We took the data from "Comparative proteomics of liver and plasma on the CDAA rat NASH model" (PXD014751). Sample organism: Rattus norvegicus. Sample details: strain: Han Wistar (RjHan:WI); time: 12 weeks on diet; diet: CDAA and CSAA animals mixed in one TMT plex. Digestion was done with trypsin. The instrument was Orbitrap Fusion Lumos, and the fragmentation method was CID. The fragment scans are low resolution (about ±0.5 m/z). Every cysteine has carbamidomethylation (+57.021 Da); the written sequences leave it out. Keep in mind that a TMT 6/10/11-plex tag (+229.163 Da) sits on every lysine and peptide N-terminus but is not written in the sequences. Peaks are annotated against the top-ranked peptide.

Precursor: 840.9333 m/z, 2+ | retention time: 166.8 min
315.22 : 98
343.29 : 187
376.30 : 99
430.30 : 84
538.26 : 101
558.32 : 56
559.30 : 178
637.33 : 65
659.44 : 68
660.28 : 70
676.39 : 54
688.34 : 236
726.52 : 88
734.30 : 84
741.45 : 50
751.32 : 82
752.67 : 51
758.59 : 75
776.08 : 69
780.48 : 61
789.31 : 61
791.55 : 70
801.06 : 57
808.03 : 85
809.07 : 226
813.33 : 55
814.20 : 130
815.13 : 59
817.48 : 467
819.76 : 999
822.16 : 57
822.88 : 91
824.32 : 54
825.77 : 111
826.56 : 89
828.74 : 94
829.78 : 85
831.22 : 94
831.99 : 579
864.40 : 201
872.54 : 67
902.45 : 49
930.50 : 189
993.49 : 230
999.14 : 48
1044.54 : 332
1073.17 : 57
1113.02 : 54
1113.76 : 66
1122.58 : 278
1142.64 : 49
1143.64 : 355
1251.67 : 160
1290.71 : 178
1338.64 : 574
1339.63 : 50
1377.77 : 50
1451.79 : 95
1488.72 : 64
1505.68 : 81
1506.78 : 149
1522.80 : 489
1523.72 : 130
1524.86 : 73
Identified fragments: 538.26: y4, 637.33: y5, 751.32: y6, 376.30: y6(2+), 864.40: y7, 993.49: y8, 1122.58: y9, 1251.67: y10, 1338.64: y11, 343.29: b1, 430.30: b2, 559.30: b3, 688.34: b4, 817.48: b5, 930.50: b6, 1044.54: b7, 1143.64: b8, 1290.71: b9, 1377.77: b10, 1506.78: b11, 734.30: y6-17, 1488.72: b11-18, 315.22: a1, 789.31: a5, 902.45: a6, 831.99: p-18(2+), 1339.63: y11 M+1
Suggested sequence: LSEEELNVFSER (prob. 99%)
Matched intensity: 55%
Backbone bonds with an ion: 11 of 11
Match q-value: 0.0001
Protein: Guanine deaminase (Gda, Q9WTT6)
Protein positions: 283-294
Organism: Rattus norvegicus
Peptide ends: one end was not made by the enzyme
Order not fixed by the main ion series: none